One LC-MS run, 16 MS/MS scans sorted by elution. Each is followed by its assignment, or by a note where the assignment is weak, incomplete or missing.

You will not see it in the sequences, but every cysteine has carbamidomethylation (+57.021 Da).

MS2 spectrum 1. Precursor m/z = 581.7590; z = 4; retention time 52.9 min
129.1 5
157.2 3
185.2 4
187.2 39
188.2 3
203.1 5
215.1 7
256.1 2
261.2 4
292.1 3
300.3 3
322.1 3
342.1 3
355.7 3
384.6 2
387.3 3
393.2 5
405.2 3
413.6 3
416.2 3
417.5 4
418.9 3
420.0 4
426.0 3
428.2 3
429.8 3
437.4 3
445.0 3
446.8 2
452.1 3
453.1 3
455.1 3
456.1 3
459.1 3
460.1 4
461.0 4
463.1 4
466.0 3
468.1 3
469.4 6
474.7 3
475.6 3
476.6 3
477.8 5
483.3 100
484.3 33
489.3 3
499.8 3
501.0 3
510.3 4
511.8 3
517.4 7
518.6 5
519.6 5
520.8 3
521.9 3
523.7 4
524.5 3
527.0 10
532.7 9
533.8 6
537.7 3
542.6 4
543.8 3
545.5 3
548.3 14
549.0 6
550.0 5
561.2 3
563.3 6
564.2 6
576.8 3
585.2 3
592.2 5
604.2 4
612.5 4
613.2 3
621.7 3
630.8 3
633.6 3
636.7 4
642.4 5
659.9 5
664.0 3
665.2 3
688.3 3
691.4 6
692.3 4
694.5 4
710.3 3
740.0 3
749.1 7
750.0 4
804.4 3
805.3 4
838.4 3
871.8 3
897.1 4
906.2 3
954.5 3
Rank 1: TLSDS(+79.97)DEDDDDVVKKPSHNK
Estimated confidence: favoured
Other candidates: TLS(+79.97)DSDEDDDDVVKKPSHNK (outside chance)
The doubt is over which residue is modified.
Annotated peaks under the best match: 261.2 y2 | 838.4 y7 | 215.1 b2 | 187.2 a2

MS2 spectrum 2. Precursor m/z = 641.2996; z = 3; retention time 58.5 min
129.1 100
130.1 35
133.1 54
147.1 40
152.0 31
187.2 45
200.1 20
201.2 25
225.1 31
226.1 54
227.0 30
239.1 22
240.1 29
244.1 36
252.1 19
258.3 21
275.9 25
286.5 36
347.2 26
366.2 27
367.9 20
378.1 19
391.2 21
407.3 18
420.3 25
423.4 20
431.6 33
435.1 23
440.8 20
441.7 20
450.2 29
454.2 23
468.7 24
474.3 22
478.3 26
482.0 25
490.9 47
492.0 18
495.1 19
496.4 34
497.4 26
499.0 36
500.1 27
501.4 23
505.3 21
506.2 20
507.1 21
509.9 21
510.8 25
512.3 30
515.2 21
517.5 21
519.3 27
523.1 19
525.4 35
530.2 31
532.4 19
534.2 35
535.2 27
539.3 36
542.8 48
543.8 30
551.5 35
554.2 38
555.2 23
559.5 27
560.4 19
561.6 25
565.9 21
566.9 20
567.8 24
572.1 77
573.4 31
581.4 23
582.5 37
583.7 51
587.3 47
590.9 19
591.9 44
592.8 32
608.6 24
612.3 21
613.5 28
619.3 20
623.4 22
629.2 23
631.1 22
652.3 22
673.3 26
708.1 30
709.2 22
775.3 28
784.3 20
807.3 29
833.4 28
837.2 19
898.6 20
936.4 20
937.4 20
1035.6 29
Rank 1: DQDQSSPKVEVTSEDEK with an M+1 precursor
Estimated confidence: probable
Elemental formula: C77H125N21O36
Annotated peaks: 147.1 y1 | 391.2 y3 | 708.1 y6 | 807.3 y7 | 936.4 y8 | 468.7 y8(2+) | 1035.6 y9 | 582.5 y10(2+) | 631.1 y11(2+) | 244.1 b2 | 129.1 y1-18 | 226.1 b2-18

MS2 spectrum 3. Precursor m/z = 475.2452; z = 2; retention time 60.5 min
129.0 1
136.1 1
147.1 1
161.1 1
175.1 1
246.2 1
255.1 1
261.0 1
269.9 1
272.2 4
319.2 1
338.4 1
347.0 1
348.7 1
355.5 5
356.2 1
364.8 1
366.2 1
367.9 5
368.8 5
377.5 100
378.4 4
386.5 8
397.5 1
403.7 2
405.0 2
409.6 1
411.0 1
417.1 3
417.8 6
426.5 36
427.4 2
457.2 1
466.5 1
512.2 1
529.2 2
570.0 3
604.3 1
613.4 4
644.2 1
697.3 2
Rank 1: unassigned

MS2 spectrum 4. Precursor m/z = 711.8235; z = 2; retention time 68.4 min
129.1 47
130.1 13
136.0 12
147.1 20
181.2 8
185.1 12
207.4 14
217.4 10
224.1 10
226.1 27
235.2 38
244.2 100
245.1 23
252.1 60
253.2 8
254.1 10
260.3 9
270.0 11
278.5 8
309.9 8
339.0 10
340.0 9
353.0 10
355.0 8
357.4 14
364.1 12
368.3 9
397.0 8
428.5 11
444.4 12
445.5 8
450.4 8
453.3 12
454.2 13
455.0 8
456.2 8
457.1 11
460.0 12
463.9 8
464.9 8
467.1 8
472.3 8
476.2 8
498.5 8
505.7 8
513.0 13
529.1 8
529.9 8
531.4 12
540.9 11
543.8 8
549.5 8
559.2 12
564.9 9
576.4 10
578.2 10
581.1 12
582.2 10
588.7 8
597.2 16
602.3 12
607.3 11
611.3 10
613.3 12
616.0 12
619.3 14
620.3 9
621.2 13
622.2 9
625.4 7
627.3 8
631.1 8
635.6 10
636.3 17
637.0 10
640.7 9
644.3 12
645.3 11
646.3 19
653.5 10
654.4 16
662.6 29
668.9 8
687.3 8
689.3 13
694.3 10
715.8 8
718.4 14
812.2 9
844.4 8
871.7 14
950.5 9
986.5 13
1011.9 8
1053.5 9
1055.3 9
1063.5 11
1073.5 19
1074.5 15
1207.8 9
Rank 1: NHSDS(+79.97)ISASSLPK
Estimated confidence: uncertain
Other candidates: NHSDSIS(+79.97)ASSLPK (outside chance)
The doubt is over which residue is modified.
Annotated peaks under the best match: 147.1 y1 | 244.2 y2 | 357.4 y3 | 444.4 y4 | 531.4 y5 | 602.3 y6 | 689.3 y7 | 252.1 b2 | 454.2 b4 | 621.2 b5 | 129.1 y1-18 | 226.1 y2-18 | 986.5 y10-98 | 1073.5 y11-98 | 235.2 b2-17 | 636.3 b6-98 | 224.1 a2 | 1074.5 y11-98 isotope

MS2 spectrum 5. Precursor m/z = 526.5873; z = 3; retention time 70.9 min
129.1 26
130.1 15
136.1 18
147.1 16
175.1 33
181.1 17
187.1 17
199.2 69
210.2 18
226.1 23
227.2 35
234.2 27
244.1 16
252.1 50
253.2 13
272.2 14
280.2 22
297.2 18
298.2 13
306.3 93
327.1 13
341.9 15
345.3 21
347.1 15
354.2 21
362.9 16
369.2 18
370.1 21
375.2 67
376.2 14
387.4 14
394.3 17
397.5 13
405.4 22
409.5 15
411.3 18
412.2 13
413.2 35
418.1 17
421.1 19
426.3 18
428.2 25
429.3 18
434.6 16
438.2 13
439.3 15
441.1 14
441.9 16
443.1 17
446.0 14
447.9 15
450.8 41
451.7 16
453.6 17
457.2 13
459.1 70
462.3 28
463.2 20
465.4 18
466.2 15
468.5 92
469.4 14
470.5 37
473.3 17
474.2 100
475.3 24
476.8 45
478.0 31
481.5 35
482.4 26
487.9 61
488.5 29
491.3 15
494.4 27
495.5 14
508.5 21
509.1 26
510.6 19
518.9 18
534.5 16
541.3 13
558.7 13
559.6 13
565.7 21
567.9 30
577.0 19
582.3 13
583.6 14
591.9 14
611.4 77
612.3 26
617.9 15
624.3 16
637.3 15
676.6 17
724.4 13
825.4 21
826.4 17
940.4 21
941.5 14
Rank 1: (+42.01)-SS(+79.97)VNKDTIHVAER
Estimated confidence: favoured
Other candidates: (+42.01)-S(+79.97)SVNKDTIHVAER (outside chance)
The doubt is over which residue is modified.
Annotated peaks under the best match: 175.1 y1 | 375.2 y3 | 474.2 y4 | 611.4 y5 | 306.3 y5(2+) | 724.4 y6 | 362.9 y6(2+) | 825.4 y7 | 413.2 y7(2+) | 940.4 y8 | 591.9 y10(2+) | 297.2 b2 | 199.2 b2-98 | 376.2 y3 isotope | 475.3 y4 isotope | 612.3 y5 isotope | 941.5 y8 isotope

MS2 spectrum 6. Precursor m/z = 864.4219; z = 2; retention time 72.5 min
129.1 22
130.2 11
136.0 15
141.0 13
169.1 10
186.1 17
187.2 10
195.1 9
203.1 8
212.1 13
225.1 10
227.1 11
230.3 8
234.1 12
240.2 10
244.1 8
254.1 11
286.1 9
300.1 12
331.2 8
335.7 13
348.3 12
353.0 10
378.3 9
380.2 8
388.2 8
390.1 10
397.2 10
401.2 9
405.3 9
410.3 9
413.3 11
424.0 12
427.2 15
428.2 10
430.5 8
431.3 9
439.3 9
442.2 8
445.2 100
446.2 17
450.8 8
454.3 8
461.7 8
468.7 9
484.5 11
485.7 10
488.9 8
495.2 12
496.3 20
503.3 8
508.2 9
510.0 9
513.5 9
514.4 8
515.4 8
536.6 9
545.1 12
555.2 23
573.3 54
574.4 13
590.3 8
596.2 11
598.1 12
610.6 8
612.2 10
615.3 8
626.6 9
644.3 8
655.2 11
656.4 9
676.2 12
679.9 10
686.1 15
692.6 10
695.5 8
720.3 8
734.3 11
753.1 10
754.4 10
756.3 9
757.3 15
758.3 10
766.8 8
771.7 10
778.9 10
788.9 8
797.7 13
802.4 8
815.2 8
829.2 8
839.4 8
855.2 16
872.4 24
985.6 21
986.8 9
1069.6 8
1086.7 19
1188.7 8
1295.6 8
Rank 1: ANS(+79.97)STTTLDAIKPNSK
Estimated confidence: favoured
Other candidates: ANSS(+79.97)TTTLDAIKPNSK (outside chance); ANSST(+79.97)TTLDAIKPNSK (outside chance); ANSSTT(+79.97)TLDAIKPNSK (outside chance)
The doubt is over which residue is modified.
Annotated peaks under the best match: 234.1 y2 | 348.3 y3 | 445.2 y4 | 573.3 y5 | 757.3 y7 | 872.4 y8 | 985.6 y9 | 1086.7 y10 | 829.2 y15(2+) | 186.1 b2 | 353.0 b3 | 129.1 y1-18 | 331.2 y3-17 | 427.2 y4-18 | 1069.6 y10-17 | 169.1 b2-17 | 839.4 b8-17 | 446.2 y4 isotope | 574.4 y5 isotope

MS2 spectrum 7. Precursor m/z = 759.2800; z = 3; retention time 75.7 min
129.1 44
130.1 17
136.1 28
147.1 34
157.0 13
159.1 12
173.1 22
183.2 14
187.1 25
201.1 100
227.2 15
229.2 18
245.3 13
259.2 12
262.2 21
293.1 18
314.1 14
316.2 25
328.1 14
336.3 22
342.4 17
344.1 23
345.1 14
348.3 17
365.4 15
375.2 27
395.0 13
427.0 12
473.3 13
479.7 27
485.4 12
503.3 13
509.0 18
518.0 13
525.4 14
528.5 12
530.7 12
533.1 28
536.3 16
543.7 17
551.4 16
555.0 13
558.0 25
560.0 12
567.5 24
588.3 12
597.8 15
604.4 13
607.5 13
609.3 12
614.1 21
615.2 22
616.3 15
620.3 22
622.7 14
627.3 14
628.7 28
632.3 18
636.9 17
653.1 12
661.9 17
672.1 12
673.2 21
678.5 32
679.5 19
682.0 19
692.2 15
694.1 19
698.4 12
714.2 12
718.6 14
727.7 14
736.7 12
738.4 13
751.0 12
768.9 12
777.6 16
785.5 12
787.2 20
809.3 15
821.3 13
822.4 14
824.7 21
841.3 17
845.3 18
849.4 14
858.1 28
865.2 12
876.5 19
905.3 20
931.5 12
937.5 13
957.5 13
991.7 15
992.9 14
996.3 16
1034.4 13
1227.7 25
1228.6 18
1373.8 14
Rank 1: VEDAEYES(+79.97)S(+79.97)DDEDEKLDK
Estimated confidence: probable
Elemental formula: C86H132N20O48P2
Annotated peaks: 147.1 y1 | 262.2 y2 | 375.2 y3 | 503.3 y4 | 632.3 y5 | 876.5 y7 | 785.5 y12(2+) | 931.5 y14(2+) | 229.2 b2 | 344.1 b3 | 129.1 y1-18 | 905.3 b8-98 | 201.1 a2 | 316.2 a3 | 136.1 immonium Y

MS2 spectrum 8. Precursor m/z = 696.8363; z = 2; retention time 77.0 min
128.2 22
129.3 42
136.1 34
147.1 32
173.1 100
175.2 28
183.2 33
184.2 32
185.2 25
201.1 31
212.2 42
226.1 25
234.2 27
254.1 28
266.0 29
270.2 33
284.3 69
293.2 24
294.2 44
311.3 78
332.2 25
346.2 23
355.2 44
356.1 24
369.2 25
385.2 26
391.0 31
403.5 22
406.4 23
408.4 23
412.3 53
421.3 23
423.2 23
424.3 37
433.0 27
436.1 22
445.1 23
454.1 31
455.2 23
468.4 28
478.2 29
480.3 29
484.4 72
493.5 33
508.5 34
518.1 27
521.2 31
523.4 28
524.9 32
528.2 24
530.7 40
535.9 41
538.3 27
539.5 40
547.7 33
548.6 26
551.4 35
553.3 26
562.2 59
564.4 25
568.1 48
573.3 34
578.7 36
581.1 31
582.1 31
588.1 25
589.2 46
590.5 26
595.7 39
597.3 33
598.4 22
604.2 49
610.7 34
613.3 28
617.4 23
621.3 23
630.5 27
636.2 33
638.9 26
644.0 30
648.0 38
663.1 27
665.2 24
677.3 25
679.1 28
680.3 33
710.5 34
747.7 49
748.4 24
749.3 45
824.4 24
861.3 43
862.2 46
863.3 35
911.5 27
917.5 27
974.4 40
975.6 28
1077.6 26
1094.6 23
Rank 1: SISNS(+79.97)NLLEAHK
Estimated confidence: uncertain
Other candidates: SIS(+79.97)NSNLLEAHK (outside chance)
The doubt is over which residue is modified.
Annotated peaks under the best match: 147.1 y1 | 284.3 y2 | 355.2 y3 | 484.4 y4 | 597.3 y5 | 710.5 y6 | 824.4 y7 | 553.3 y9(2+) | 201.1 b2 | 129.3 y1-18 | 1094.6 y10-98 | 183.2 b2-18 | 270.2 b3-18 | 385.2 b4-17 | 173.1 a2 | 648.0 prec-98(2+)

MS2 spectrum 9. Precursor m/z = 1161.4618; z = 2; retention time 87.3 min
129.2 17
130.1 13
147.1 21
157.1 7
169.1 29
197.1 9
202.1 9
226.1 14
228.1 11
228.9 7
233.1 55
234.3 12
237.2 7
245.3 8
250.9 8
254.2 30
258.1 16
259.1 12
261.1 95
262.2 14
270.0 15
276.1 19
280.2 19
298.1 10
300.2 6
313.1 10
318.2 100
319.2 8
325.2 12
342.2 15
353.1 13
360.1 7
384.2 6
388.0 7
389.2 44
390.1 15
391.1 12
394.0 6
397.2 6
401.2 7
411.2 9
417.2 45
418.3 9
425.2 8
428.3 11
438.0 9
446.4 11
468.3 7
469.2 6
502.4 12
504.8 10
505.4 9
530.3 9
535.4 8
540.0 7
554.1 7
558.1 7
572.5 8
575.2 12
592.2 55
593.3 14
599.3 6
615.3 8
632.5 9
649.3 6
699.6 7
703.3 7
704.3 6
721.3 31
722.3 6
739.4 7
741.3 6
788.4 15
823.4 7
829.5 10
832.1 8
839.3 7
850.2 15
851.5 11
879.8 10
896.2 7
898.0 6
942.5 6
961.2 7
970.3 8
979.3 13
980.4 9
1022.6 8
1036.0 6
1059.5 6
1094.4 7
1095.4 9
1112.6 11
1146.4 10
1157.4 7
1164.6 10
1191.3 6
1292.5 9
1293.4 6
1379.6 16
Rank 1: M(+15.99)IGVLNNSSES(+79.97)DEEESNDEK
Estimated confidence: uncertain
Other candidates: M(+15.99)IGVLNNSS(+79.97)ESDEEESNDEK (outside chance); M(+15.99)IGVLNNS(+79.97)SESDEEESNDEK (outside chance)
The doubt is over which residue is modified.
Annotated peaks under the best match: 147.1 y1 | 276.1 y2 | 592.2 y5 | 721.3 y6 | 979.3 y8 | 1094.4 y9 | 739.4 y12(2+) | 261.1 b2 | 318.2 b3 | 417.2 b4 | 530.3 b5 | 575.2 y5-17 | 703.3 y6-18 | 1292.5 y11-98 | 1379.6 y12-98 | 300.2 b3-18 | 741.3 b7-17 | 233.1 a2 | 389.2 a4 | 1112.6 prec-98(2+) | 418.3 b4 isotope | 593.3 y5 isotope | 722.3 y6 isotope | 980.4 y8 isotope | 1293.4 y11-98 isotope

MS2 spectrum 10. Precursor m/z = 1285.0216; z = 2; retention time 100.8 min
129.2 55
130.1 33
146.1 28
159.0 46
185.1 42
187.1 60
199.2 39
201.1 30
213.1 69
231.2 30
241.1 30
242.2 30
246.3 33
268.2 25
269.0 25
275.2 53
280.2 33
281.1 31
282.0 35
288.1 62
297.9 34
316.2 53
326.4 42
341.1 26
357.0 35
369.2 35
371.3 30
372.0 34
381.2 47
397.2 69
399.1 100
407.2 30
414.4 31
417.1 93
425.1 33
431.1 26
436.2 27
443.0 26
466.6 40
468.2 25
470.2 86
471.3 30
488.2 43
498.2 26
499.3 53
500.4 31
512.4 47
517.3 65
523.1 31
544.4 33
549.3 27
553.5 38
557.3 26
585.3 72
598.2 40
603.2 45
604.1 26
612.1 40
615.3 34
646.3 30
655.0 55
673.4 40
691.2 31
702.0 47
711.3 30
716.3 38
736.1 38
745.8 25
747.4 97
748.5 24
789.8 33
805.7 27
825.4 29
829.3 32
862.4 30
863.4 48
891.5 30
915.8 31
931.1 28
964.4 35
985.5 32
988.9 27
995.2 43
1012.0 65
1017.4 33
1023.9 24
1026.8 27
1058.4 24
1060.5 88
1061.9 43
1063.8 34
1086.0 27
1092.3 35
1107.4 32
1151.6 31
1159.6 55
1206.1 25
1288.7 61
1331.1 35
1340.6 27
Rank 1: DAETADIGDQS(+79.97)EVES(+79.97)DTEELKK
Estimated confidence: secure
Elemental formula: C97H159N25O52P2
Annotated peaks: 275.2 y2 | 517.3 y4 | 646.3 y5 | 747.4 y6 | 862.4 y7 | 187.1 b2 | 316.2 b3 | 417.1 b4 | 488.2 b5 | 603.2 b6 | 716.3 b7 | 1060.5 y9-98 | 1159.6 y10-98 | 1288.7 y11-98 | 399.1 b4-18 | 470.2 b5-18 | 159.0 a2 | 288.1 a3 | 471.3 b5-18 isotope | 748.5 y6 isotope

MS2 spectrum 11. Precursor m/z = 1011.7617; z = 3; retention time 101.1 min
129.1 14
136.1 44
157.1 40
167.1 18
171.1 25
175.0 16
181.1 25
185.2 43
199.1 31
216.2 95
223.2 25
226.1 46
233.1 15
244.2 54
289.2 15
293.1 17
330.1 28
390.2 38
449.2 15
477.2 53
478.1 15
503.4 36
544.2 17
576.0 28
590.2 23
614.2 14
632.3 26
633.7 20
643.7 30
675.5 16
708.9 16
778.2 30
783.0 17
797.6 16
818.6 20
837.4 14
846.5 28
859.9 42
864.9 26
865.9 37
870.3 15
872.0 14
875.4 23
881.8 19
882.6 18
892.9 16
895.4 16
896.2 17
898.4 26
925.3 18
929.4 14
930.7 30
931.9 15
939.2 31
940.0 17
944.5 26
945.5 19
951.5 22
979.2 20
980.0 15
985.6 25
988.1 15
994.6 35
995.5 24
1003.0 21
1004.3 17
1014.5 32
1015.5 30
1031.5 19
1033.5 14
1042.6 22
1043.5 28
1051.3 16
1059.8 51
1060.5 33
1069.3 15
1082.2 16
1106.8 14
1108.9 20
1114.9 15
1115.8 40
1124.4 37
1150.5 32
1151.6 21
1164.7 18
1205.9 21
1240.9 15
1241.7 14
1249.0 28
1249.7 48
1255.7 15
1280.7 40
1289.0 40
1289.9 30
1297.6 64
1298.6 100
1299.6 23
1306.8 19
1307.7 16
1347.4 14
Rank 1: NEPSYELQNAHS(+79.97)GLFHSS(+79.97)NEELTNR
Estimated confidence: uncertain
Other candidates: NEPSYELQNAHS(+79.97)GLFHS(+79.97)SNEELTNR (outside chance); NEPSYELQNAHSGLFHS(+79.97)S(+79.97)NEELTNR (outside chance)
The doubt is over which residue is modified.
Annotated peaks under the best match: 175.0 y1 | 289.2 y2 | 390.2 y3 | 503.4 y4 | 632.3 y5 | 875.4 y7 | 1042.6 y8 | 1347.4 y22(2+) | 244.2 b2 | 157.1 y1-18 | 226.1 b2-18 | 216.2 a2 | 979.2 prec-98(3+) | 136.1 immonium Y

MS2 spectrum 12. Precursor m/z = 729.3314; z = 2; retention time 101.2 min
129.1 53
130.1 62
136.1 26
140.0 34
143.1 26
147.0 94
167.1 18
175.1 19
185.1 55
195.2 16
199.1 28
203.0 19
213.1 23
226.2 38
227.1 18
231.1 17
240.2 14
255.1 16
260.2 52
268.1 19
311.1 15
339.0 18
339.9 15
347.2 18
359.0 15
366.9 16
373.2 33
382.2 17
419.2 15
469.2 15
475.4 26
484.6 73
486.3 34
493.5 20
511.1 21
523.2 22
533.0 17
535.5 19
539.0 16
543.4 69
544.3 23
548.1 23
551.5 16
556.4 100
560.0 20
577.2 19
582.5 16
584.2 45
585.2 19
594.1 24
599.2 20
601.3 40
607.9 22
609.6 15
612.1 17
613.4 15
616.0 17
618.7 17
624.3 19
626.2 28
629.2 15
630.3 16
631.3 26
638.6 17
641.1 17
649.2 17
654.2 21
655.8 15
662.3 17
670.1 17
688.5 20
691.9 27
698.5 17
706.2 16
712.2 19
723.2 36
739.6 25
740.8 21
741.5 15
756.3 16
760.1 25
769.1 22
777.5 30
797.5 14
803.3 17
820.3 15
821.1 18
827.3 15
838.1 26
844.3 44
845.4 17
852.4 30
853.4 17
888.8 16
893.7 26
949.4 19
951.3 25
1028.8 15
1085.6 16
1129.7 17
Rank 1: ETTS(+79.97)DNEDLLIK
Estimated confidence: uncertain
Other candidates: ETT(+79.97)SDNEDLLIK (uncertain); ET(+79.97)TSDNEDLLIK (outside chance)
The doubt is over which residue is modified.
Annotated peaks under the best match: 147.0 y1 | 260.2 y2 | 373.2 y3 | 486.3 y4 | 601.3 y5 | 844.3 y7 | 231.1 b2 | 129.1 y1-18 | 630.3 b6-98 | 203.0 a2 | 845.4 y7 isotope

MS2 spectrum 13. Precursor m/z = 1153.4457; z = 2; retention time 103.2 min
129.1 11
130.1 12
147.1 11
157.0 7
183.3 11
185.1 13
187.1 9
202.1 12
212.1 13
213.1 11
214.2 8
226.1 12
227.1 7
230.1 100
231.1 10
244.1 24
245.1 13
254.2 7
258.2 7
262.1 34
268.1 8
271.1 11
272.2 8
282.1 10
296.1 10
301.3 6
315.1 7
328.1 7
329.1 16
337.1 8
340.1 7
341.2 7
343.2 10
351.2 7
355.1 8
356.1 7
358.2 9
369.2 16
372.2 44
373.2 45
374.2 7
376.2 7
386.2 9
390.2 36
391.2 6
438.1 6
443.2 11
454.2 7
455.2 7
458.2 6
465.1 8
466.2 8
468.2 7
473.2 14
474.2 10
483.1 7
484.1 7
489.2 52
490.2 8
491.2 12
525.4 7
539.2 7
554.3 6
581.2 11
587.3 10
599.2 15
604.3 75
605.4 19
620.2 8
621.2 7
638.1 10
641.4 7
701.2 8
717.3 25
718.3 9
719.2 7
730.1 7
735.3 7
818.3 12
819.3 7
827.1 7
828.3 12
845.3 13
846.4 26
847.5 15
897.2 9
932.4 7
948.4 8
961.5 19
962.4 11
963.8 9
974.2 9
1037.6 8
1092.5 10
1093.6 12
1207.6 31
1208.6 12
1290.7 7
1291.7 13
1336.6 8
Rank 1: DNVGNSS(+79.97)DTEDMDEIDVQDK
Estimated confidence: uncertain
Other candidates: DNVGNSSDT(+79.97)EDMDEIDVQDK (outside chance); DNVGNS(+79.97)SDTEDMDEIDVQDK (outside chance)
The doubt is over which residue is modified.
Annotated peaks under the best match: 147.1 y1 | 262.1 y2 | 390.2 y3 | 489.2 y4 | 604.3 y5 | 717.3 y6 | 846.4 y7 | 961.5 y8 | 1092.5 y9 | 1207.6 y10 | 1336.6 y11 | 230.1 b2 | 329.1 b3 | 386.2 b4 | 587.3 b6 | 129.1 y1-18 | 130.1 y1-17 | 244.1 y2-18 | 372.2 y3-18 | 373.2 y3-17 | 212.1 b2-18 | 369.2 b4-17 | 483.1 b5-17 | 202.1 a2 | 301.3 a3 | 358.2 a4 | 374.2 y3-17 isotope | 391.2 y3 isotope | 490.2 y4 isotope | 605.4 y5 isotope | 718.3 y6 isotope | 847.5 y7 isotope | 962.4 y8 isotope | 1208.6 y10 isotope

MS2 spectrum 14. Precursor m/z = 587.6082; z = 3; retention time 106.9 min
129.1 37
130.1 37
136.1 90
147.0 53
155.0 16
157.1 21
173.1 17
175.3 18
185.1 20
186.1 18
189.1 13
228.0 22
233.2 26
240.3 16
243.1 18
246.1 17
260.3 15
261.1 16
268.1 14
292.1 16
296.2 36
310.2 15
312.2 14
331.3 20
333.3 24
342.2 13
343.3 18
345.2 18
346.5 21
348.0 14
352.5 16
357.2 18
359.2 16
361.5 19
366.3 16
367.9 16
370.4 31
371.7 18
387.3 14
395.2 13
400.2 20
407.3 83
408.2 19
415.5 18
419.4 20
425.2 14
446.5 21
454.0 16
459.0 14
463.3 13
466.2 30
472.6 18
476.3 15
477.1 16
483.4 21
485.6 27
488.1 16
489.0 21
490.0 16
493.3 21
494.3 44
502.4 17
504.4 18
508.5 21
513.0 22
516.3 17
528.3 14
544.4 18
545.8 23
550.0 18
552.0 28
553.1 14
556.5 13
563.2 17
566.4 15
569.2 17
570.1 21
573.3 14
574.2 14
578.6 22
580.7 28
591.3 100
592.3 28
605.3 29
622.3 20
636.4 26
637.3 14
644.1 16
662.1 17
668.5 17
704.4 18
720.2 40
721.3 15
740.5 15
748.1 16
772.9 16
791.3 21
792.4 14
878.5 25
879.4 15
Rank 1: KYS(+79.97)FNYSSLPSPYK
Estimated confidence: favoured
Other candidates: KY(+79.97)SFNYSSLPSPYK (outside chance)
The doubt is over which residue is modified.
Annotated peaks under the best match: 147.0 y1 | 310.2 y2 | 407.3 y3 | 494.3 y4 | 591.3 y5 | 296.2 y5(2+) | 704.4 y6 | 791.3 y7 | 878.5 y8 | 578.6 y10(2+) | 459.0 b3 | 720.2 b5 | 485.6 b7(2+) | 129.1 y1-18 | 622.3 b5-98 | 292.1 b2 or y2-18 | 136.1 immonium Y | 408.2 y3 isotope | 592.3 y5 isotope | 721.3 b5 isotope | 879.4 y8 isotope

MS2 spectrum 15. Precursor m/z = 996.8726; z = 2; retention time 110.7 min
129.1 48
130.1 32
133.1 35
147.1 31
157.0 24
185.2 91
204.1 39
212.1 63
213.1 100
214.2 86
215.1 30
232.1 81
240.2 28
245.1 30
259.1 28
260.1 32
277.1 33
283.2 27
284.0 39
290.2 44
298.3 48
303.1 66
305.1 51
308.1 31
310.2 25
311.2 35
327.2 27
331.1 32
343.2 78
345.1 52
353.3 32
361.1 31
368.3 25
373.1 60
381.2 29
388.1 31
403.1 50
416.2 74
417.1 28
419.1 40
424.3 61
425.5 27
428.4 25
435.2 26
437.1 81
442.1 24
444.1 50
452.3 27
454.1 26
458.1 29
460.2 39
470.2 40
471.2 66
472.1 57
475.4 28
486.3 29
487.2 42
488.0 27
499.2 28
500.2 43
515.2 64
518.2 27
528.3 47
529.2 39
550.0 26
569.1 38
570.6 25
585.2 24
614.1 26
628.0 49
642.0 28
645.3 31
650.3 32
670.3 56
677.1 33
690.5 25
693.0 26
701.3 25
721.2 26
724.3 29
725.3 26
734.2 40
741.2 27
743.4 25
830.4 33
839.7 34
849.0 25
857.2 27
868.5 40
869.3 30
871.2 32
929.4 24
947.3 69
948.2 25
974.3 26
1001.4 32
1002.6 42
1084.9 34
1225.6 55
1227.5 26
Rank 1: VIACAIDNPEACEM(+15.99)CS(+79.97)G
Estimated confidence: probable
Elemental formula: C74H122N21O33PS4
Annotated peaks: 403.1 y3 | 550.0 y4 | 213.1 b2 | 284.0 b3 | 444.1 b4 | 515.2 b5 | 743.4 b7 | 857.2 b8 | 305.1 y3-98 | 452.3 y4-98 | 741.2 y6-98 | 185.2 a2

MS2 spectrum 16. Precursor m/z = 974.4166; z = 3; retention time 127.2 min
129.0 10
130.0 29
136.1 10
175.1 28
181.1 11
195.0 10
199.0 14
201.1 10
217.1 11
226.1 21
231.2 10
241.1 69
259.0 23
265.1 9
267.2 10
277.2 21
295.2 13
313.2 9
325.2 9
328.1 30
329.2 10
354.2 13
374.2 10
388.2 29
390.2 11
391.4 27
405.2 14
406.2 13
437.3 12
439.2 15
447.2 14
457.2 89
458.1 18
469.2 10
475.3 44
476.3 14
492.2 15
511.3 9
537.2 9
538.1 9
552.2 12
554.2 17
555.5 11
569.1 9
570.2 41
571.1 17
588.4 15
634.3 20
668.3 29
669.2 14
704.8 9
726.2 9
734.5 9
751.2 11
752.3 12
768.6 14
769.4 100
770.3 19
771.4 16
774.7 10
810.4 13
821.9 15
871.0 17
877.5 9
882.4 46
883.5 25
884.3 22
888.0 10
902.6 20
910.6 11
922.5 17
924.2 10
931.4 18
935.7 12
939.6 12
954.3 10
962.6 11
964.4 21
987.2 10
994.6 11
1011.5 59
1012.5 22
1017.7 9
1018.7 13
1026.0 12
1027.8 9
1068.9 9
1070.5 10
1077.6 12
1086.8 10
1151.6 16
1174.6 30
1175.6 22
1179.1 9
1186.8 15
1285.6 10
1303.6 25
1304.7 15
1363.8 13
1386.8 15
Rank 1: (+42.01)-SEESLFESS(+79.97)PQKM(+15.99)EYEITNYSER
Estimated confidence: probable
Other candidates: (+42.01)-SEESLFES(+79.97)SPQKM(+15.99)EYEITNYSER (outside chance)
The doubt is over which residue is modified.
Elemental formula: C121H182N29O51PS
Annotated peaks under the best match: 175.1 y1 | 554.2 y4 | 668.3 y5 | 769.4 y6 | 882.4 y7 | 1011.5 y8 | 1174.6 y9 | 1303.6 y10 | 902.6 y14(2+) | 130.0 b1 | 388.2 b3 | 475.3 b4 | 752.3 y6-17 | 1285.6 y10-18 | 241.1 b2-18 | 457.2 b4-18 | 570.2 b5-18 | 231.2 a2 | 447.2 a4 | 136.1 immonium Y | 458.1 b4-18 isotope | 476.3 b4 isotope | 571.1 b5-18 isotope | 669.2 y5 isotope | 770.3 y6 isotope | 883.5 y7 isotope | 1012.5 y8 isotope | 1175.6 y9 isotope | 1304.7 y10 isotope

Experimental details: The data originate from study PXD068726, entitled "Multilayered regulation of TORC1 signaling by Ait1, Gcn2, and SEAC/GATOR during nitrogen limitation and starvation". Source species: Saccharomyces cerevisiae. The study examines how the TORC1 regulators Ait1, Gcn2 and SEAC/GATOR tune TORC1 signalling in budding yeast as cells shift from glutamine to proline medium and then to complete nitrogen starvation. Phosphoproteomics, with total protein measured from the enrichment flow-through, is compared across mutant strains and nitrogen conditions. The proteins had been digested by trypsin. Instrument: Orbitrap Fusion Lumos. Fragment masses are of low resolution, good to about 0.5 m/z.